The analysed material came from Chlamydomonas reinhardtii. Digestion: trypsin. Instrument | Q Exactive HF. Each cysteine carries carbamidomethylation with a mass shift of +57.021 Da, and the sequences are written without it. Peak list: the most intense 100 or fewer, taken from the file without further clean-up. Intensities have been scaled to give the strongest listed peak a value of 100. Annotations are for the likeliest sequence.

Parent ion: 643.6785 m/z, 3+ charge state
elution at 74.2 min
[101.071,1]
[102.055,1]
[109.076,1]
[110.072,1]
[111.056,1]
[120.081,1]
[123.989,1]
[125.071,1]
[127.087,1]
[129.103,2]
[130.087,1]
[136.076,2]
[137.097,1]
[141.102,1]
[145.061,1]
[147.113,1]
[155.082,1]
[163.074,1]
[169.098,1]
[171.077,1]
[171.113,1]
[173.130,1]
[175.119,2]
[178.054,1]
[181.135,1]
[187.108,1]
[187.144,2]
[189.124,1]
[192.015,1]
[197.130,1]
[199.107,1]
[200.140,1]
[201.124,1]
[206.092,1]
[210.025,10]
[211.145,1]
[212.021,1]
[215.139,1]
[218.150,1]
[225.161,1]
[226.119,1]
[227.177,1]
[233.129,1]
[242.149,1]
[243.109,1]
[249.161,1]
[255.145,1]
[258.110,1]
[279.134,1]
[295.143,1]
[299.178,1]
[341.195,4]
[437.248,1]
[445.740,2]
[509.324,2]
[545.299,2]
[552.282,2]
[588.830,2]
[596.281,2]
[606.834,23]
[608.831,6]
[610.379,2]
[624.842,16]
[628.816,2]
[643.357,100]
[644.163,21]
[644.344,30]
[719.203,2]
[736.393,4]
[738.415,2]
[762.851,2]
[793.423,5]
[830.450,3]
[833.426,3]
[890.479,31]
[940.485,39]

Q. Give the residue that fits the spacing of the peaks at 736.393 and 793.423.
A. Taking the difference yields 57.030, in agreement with glycine (G), residue mass 57.021.

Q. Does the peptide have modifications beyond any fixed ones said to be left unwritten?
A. Negative.

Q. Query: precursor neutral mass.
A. A neutral mass of 1928.014 Da follows from (m/z − 1.00728) × 3.

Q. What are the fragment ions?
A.
| m/z | ion |
|---|---|
| 940.485 | b9 |
| 890.479 | y8 |
| 793.423 | y7 |
| 736.393 | y6 |
| 187.144 | IT-28 internal |
| 136.076 | imm Y |
| 738.415 | b7 |
| 509.324 | b5 |
| 610.379 | b6 |
| 175.119 | y1 |
| 445.740 | y8^2 |
| 552.282 | y4 |
| 437.248 | y3 |
| 215.139 | IT internal |
| 299.178 | b3 |
| 226.119 | PGA internal |
| 155.082 | PG internal |
| 101.071 | imm Q |
| 242.149 | GAI internal |
| 211.145 | PI internal |
| 197.130 | VP internal |
| 127.087 | PG-28 internal |
| 125.071 | b2-18 |

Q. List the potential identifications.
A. AARPITQSDVPGAIDVYR
Estimated confidence: 0.99

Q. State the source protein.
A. Uncharacterized protein (CHLRE_12g527650v5, A0A2K3D4K4), residues 13 to 30.

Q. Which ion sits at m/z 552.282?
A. Identity of m/z 552.282: y4 - the last 4 residues (DVYR), charge 1+.

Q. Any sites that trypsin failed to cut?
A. No missed sites.

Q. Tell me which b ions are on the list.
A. b3, b5, b6, b7 and b9.